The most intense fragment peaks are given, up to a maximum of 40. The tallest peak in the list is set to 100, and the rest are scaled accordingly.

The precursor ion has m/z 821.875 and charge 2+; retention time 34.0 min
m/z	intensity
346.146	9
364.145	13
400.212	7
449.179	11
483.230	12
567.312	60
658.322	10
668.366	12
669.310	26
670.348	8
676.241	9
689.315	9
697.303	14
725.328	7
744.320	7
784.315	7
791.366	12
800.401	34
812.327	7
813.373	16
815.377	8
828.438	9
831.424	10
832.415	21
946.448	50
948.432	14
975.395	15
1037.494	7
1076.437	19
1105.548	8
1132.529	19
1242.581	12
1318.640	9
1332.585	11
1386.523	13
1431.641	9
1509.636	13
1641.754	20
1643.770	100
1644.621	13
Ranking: {"FTDFWDYTPKPEP": "almost certain"}
Modified residues: none
Molecular formula: C80H103N15O23
Explained intensity: 40%
Backbone bonds with an ion: 6 of 12
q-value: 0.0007
Protein: Apolipoprotein C-III (APOC3, P27917)
Residues: 81-93
Species: Sus scrofa
Specificity: one end was not made by the enzyme
Residues whose order the peaks leave open: F1-D3, P9-P13
Peak labels:
346.146	9	b(3)-H2O+
364.145	13	b(3)+
400.212	7	unknown
449.179	11	DFW internal
483.230	12	unknown
567.312	60	y(5)+
658.322	10	unknown
668.366	12	y(6)+
669.310	26	unknown
670.348	8	unknown
676.241	9	unknown
689.315	9	y(11)-NH3++
697.303	14	b(5)+
725.328	7	unknown
744.320	7	unknown
784.315	7	unknown
791.366	12	unknown
800.401	34	unknown
812.327	7	b(6)+
813.373	16	precursor-NH3++
815.377	8	unknown
828.438	9	unknown
831.424	10	y(7)+
832.415	21	unknown
946.448	50	y(8)+
948.432	14	unknown
975.395	15	b(7)+
1037.494	7	unknown
1076.437	19	b(8)+
1105.548	8	unknown
1132.529	19	y(9)+
1242.581	12	unknown
1318.640	9	unknown
1332.585	11	unknown
1386.523	13	unknown
1431.641	9	unknown
1509.636	13	unknown
1641.754	20	unknown
1643.770	100	unknown
1644.621	13	unknown

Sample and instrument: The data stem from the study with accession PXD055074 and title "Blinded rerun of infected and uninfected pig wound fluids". The sample comes from Sus scrofa domesticus. Conditions of this sample: material: wound fluid from dressing; time: 24 hours post infection (day 1); extract: endogenous peptides (30 kDa filtrate). Protease used: trypsin. Data were collected on timsTOF HT.